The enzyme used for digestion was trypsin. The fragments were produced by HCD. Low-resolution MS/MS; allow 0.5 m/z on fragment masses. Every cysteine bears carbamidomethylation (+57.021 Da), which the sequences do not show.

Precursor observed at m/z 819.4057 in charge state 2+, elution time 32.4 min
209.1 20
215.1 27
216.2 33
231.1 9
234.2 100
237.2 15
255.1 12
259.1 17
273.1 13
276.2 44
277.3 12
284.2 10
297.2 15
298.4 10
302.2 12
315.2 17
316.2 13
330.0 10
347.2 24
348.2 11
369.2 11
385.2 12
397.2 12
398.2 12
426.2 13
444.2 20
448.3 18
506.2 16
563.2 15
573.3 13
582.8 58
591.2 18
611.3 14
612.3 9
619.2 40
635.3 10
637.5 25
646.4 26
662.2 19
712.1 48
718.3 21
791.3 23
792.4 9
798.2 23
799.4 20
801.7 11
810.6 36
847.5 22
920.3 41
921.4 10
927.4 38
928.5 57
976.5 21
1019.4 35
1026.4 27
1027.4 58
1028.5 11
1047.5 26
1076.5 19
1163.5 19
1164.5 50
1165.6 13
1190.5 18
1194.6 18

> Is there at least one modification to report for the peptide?
The answer is no.

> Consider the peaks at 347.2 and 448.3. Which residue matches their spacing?
Observed difference: 101.1. Matching residue: threonine (T). Residue mass: 101.0.

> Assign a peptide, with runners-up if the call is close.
{"KGEEFAEEVGNTISK": "99%"}

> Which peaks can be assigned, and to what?
y2 at 234.2 | b8 at 920.3 | y6 at 619.2 | precursor-H2O 2+ at 810.6 | b9 at 1019.4 | y10 at 1047.5 | y3 at 347.2 | b7 at 791.3 | y8 at 847.5 | y9 at 976.5 | y7 at 718.3 | b4 at 444.2 | b6 at 662.2 | b10 at 1076.5 | y4 at 448.3 | y11 at 1194.6 | b11 at 1190.5 | b5 at 591.2 | b3 at 315.2 | b3-H2O at 297.2 | a5 at 563.2 | b5-H2O at 573.3 | b4-H2O at 426.2 | b8 isotope at 921.4 | b7 isotope at 792.4

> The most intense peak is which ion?
At m/z 234.2 the ion is y2, which denotes the last 2 residues (SK), charge 1+.